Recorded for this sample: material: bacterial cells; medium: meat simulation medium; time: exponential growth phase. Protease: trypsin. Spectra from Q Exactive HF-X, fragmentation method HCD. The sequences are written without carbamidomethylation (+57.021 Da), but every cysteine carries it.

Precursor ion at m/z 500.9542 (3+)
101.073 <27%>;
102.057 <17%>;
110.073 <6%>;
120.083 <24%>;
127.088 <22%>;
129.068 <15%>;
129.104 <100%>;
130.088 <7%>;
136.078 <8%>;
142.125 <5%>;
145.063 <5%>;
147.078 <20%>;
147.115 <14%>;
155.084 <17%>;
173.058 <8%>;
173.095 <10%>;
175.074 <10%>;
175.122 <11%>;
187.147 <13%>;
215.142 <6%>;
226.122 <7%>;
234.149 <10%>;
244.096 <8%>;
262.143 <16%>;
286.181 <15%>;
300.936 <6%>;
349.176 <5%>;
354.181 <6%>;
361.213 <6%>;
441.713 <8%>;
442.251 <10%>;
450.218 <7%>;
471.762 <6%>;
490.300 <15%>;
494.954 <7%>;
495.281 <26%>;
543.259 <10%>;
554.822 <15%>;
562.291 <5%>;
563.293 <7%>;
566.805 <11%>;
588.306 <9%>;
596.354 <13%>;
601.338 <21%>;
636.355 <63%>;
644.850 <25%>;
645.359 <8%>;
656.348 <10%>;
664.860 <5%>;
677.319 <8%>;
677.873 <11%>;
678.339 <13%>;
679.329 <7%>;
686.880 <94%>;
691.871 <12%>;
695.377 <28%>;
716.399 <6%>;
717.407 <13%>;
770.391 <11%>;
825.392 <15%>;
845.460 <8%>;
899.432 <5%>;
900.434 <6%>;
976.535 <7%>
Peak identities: y1 175.12 | y5 596.35 | y9++ 490.30 | y10++ 554.82 | y11++ 636.36 | y12++ 686.88 | y12-H2O++ 677.87 | p-H2O+++ 494.95 | p-NH3+++ 495.28 | immonium E 102.06 | immonium Y 136.08
ID: KTYEAVGRPLPNR
P(correct): 99%
PTMs: none
Calculated mass: 1499.8209 Da
Precursor error: +13.2 ppm
Source protein: Dihydrofolate reductase (dfrA, A0A1D2KV79)
Taxon: Brochothrix thermosphacta
Neutral mass: 1499.841 Da